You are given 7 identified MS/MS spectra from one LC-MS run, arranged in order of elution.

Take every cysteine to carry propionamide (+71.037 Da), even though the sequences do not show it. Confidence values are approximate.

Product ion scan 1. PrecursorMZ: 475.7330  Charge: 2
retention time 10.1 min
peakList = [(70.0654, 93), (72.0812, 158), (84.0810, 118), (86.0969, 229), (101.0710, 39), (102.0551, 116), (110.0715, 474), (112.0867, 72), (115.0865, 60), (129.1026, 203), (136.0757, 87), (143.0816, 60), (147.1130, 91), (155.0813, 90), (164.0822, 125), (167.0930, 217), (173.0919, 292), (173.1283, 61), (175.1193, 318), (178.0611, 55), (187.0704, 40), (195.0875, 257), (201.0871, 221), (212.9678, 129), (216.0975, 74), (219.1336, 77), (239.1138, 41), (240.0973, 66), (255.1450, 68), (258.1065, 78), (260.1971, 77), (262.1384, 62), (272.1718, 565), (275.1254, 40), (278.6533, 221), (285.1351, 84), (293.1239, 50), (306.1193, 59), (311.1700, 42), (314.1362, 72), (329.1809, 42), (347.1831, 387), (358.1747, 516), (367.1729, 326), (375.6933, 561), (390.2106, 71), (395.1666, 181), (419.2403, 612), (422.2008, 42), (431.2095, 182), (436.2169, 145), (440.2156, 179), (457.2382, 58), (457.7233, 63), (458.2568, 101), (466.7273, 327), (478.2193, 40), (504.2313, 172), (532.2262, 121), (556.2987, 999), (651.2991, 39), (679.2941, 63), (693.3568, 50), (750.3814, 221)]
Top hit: AEGHHFPR
Match probability: 0.99
Lower-ranked matches: none
Calculated monoisotopic mass: 949.4518 Da
Bonds covered: 7 of 7
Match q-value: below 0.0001
Species: Bos taurus
Fragment assignments: 556.30: y4, 419.24: y3, 272.17: y2, 375.69: y6(2+), 110.07: H immonium, 347.18: y5(2+), 466.73: precursor-H2O(2+), 367.17: a4, 175.12: y1, 173.09: a2, 195.09: internal GH, 201.09: b2, 750.38: y6, 278.65: y4(2+), 167.09: internal GH-CO, 431.21: y7-H2O(2+), 395.17: b4, 440.22: y7(2+), 504.23: a5, 532.23: b5, 102.06: E immonium, 70.07: P immonium, 285.14: internal HF, 258.11: b3, 112.09: R-NH3 immonium, 255.15: y2-NH3, 240.10: b3-H2O, 679.29: b6, 693.36: y5, 187.07: internal EG, 275.13: internal HH, 651.30: a6

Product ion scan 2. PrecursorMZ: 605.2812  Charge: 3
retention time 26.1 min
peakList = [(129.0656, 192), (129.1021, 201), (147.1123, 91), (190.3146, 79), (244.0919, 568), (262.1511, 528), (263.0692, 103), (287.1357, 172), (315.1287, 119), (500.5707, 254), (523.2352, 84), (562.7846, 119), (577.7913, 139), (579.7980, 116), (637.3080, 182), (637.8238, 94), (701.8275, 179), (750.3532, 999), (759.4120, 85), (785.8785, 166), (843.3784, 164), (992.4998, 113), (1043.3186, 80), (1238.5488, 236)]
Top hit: GADAPEDIEARPTGGDSR
Match probability: 0.90
Lower-ranked matches: none
Calculated monoisotopic mass: 1812.8238 Da
Bonds covered: 7 of 17
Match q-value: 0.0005
Species: Bos taurus
Fragment assignments: 750.35: y14(2+), 244.09: b3, 262.15: y2, 129.07: b2, 637.31: y12(2+), 701.83: y13(2+), 287.14: a4, 785.88: y15(2+), 843.38: y16(2+), 315.13: b4, 579.80: y11(2+)

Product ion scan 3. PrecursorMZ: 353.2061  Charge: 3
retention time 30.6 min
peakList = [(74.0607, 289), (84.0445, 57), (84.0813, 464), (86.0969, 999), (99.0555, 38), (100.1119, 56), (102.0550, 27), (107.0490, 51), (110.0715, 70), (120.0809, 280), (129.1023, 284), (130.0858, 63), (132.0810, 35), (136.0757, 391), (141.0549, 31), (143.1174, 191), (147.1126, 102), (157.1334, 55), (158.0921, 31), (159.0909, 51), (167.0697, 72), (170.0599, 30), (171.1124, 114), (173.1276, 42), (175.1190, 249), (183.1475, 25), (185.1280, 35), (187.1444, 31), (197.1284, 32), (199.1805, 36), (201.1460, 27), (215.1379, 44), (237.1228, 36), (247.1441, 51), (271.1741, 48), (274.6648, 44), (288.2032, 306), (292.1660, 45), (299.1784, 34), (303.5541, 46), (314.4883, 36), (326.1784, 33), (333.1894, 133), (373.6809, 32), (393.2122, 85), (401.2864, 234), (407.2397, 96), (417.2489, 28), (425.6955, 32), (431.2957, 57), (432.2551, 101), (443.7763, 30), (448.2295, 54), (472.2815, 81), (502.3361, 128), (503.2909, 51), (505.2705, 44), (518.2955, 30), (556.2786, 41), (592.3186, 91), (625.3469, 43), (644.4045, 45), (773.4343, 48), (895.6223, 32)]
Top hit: KYTYTLLR
Match probability: 0.99
Lower-ranked matches: none
Calculated monoisotopic mass: 1056.5968 Da
Bonds covered: 6 of 7
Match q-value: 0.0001
Species: Bos taurus
Fragment assignments: 86.10: L/I immonium, 84.08: K-NH3 immonium, 136.08: Y immonium, 288.20: y2, 74.06: T immonium, 175.12: y1, 401.29: y3, 502.34: y4, 393.21: b3, 271.17: y2-NH3, 292.17: b2, 556.28: b4, 158.09: y1-NH3, 201.15: y3(2+)

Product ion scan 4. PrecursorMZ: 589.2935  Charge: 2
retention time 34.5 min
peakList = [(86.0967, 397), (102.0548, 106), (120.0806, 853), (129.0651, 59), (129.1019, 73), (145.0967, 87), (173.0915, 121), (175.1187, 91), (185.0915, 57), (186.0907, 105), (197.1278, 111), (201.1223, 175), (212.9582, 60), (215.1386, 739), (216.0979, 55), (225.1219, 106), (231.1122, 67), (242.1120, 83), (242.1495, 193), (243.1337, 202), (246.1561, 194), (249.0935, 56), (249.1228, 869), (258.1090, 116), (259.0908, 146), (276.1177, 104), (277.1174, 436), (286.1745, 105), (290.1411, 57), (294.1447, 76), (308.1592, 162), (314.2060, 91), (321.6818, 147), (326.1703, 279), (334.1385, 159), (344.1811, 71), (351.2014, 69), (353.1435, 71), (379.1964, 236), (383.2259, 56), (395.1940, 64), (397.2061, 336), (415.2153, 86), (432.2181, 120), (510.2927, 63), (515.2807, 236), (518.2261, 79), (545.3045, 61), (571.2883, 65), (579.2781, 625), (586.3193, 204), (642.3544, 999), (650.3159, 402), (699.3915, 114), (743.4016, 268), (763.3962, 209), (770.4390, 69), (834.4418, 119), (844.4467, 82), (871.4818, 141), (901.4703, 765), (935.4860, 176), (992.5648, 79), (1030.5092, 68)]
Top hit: FEGTTPLGEAR
Match probability: 0.99
Lower-ranked matches: none
Calculated monoisotopic mass: 1176.5775 Da
Bonds covered: 9 of 10
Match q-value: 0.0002
Species: Bos taurus
Fragment assignments: 642.35: y6, 249.12: a2, 120.08: F immonium, 901.47: y9, 277.12: b2, 86.10: L/I immonium, 397.21: internal PLGE, 743.40: y7, 246.16: y2, 334.14: b3, 321.68: y6(2+), 432.22: y4, 258.11: internal GEA, 102.05: E immonium, 175.12: y1, 844.45: y8, 518.23: b5-H2O, 1030.51: y10, 545.30: y5
Probably mixed in: EITALAPSTM[Oxidation]K, 2+, precursor 589.31. Ions: 243.13: b2, 294.14: y2, 344.18: b3, 395.19: y3, 415.22: b4, 579.28: y5, 650.32: y6, 763.40: y7, 834.44: y8, 935.49: y9

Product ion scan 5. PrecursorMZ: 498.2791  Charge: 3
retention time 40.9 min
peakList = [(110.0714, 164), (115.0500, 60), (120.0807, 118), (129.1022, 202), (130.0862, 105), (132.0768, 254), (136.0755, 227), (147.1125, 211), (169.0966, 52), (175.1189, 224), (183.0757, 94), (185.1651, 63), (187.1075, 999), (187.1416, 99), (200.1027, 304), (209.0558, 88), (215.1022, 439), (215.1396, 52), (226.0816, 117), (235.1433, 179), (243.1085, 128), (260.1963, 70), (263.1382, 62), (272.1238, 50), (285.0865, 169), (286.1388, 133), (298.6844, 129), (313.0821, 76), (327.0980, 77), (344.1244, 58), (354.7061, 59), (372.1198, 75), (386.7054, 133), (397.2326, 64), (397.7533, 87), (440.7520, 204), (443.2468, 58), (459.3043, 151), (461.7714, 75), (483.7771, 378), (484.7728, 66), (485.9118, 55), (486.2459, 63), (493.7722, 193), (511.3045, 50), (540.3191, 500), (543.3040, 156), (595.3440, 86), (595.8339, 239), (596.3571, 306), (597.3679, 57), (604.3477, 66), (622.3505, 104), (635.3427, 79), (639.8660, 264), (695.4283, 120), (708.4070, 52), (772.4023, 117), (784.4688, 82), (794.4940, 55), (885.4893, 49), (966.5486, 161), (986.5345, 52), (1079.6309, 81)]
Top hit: DVAQLGDVVHGVKR
Match probability: 0.99
Lower-ranked matches: none
Calculated monoisotopic mass: 1491.8158 Da
Bonds covered: 9 of 13
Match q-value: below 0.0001
Species: Bos taurus
Fragment assignments: 187.11: a2, 540.32: y10(2+), 215.10: b2, 483.78: y9(2+), 596.36: y5, 200.10: internal AQ, 639.87: y12(2+), 595.83: y11-NH3(2+), 175.12: y1, 110.07: H immonium, 966.55: y9, 459.30: y4, 286.14: b3, 298.68: y5(2+), 695.43: y6, 397.75: y7(2+), 595.34: y11-H2O(2+), 1079.63: y10, 604.35: y11(2+), 794.49: y7, 272.12: internal GDV

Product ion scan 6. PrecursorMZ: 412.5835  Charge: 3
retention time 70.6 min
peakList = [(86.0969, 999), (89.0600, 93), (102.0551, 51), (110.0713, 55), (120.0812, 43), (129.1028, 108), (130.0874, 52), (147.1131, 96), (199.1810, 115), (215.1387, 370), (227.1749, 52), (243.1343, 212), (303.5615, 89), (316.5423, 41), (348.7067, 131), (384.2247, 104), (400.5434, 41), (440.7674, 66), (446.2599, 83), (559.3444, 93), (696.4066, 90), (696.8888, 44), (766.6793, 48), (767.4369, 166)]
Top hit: LELLAHLLGEK
Match probability: 0.99
Lower-ranked matches: none
Calculated monoisotopic mass: 1234.7285 Da
Bonds covered: 7 of 10
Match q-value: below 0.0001
Species: Bos taurus
Fragment assignments: 86.10: L/I immonium, 215.14: a2, 243.13: b2, 767.44: y7, 348.71: y6(2+), 199.18: internal LL-CO, 129.10: y1-H2O, 384.22: y7(2+), 147.11: y1, 559.34: y5, 696.41: y6, 446.26: y4, 440.77: y8(2+), 110.07: H immonium, 227.17: internal LL, 130.09: y1-NH3, 102.06: E immonium

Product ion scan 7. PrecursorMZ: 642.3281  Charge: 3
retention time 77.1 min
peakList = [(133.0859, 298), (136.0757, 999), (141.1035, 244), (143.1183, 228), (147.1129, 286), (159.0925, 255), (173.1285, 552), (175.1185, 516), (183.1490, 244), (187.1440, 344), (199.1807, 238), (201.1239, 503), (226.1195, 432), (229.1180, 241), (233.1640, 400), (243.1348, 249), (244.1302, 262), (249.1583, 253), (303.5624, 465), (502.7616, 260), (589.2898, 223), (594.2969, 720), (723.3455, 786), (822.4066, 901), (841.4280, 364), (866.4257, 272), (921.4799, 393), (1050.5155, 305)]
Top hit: DKQDFLKEVVESFANR
Match probability: 0.90
Lower-ranked matches: none
Calculated monoisotopic mass: 1923.9690 Da
Bonds covered: 7 of 15
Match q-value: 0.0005
Species: Bos taurus
Fragment assignments: 822.41: y7, 723.35: y6, 594.30: y5, 175.12: y1, 201.12: internal EV-CO, 226.12: b2-H2O, 921.48: y8, 841.43: y14(2+), 1050.52: y9, 244.13: b2, 502.76: b8(2+), 229.12: internal EV

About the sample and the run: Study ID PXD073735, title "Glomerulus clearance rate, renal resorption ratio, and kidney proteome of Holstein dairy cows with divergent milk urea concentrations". Organism(s): Bos taurus. Conditions of this sample: strain: German Holstein; material: kidney cortex and medulla; medium: total mixed ration, 15% crude protein. Proteolytic enzyme: trypsin. Analysis was carried out on Q Exactive HF.